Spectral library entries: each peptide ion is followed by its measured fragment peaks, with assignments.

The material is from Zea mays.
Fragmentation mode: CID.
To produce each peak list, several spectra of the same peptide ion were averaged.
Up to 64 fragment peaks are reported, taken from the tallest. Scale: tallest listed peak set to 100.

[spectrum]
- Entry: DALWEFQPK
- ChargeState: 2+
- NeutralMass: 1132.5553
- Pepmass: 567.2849
244.162|11 "y2"
288.129|4 "internal WE-CO"
300.152|9 "b3"
316.123|9 "internal WE"
354.211|3 "y3-H2O"
355.193|7 "y3-NH3"
372.219|5 "y3"
409.694|3
446.160|3
463.189|7 "internal WEF"
486.233|6 "b4"
519.285|27 "y4"
520.281|3 "y4 isotope"
521.293|4
574.218|4
576.273|6 "internal LWEF"
587.273|3
591.245|10 "internal WEFQ"
621.299|8
630.316|9 "y5-H2O"
631.309|5 "y5-H2O isotope"
648.327|85 "y5"
670.323|5
676.331|2
704.334|5
746.286|5
798.382|2
817.376|7 "y6-NH3"
821.394|15
822.410|9
834.403|100 "y6"
934.485|9
947.485|24 "y7"
949.505|5
1028.501|2
Certainty: 0.99

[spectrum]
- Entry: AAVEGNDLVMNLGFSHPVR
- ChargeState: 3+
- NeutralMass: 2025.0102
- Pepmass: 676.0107
371.186|14 "b4"
371.234|31 "y3"
372.182|12
398.123|15
416.133|9 "internal EGND"
499.242|11
501.223|9
508.289|20 "y4"
511.207|12
514.268|8
515.202|9
529.217|15
579.288|36 "y10++"
583.262|8
595.322|34 "y5"
610.274|13
611.260|14
628.644|24 "y17+++"
628.823|32 "y11++"
657.274|12 "b7"
685.362|23 "y12++"
742.387|24 "y6"
742.876|22 "y13++"
743.381|25 "y13++ isotope"
770.354|10 "b8"
799.409|81 "y7"
799.899|19 "y14++"
819.894|16
828.407|100
869.420|11 "b9"
883.921|23 "y16-H2O++"
884.421|30 "y16-NH3++"
892.929|100 "y16++"
912.493|27 "y8"
933.950|7 "y17-NH3++"
942.462|36 "y17++"
1026.535|36 "y9"
1157.574|39 "y10"
1256.642|13 "y11"
Certainty: 0.99

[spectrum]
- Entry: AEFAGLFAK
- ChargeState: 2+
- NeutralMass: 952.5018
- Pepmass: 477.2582
102.057|2 "imm E"
120.082|11 "imm F"
155.082|6
173.093|14 "a2"
173.105|2
191.118|1 "internal FA-CO"
201.086|16 "b2"
201.097|4
201.107|2
218.150|4 "y2"
219.112|4 "internal FA"
231.115|1
242.152|1 "internal AGL"
276.136|4 "internal FAG"
318.182|2 "internal GLF"
342.187|1
348.158|7 "b3"
361.223|5
365.224|13 "y3"
377.218|5 "y7++"
387.166|1
389.227|3 "internal FAGL"
432.262|1
460.258|3
508.299|3
535.330|35 "y5"
536.318|11
579.333|1
606.367|41 "y6"
612.392|7
753.440|100 "y7"
822.532|2
864.468|2 "y8-H2O"
882.476|3 "y8"
Certainty: 0.99

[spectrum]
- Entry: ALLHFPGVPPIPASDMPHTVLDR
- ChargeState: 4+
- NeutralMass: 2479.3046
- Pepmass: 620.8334
371.151|20 "internal PASD"
419.224|13 "y7++"
426.194|10
435.264|20 "b4"
466.763|14 "b9++"
502.285|11 "y4"
510.274|10
543.274|11
549.276|35 "y15+++"
554.336|13 "a5"
582.333|40 "b5"
603.338|24 "y5"
660.813|11 "y12-H2O++"
669.816|79 "y12++"
678.334|14
736.402|39 "b7"
740.394|18 "y6"
807.476|21 "a8"
819.431|9 "y7-H2O"
823.413|9 "y15++"
825.426|37
827.441|12 "p+++"
835.470|100 "b8"
837.449|71 "y7"
841.445|25
1170.537|15 "y10"
Certainty: 0.99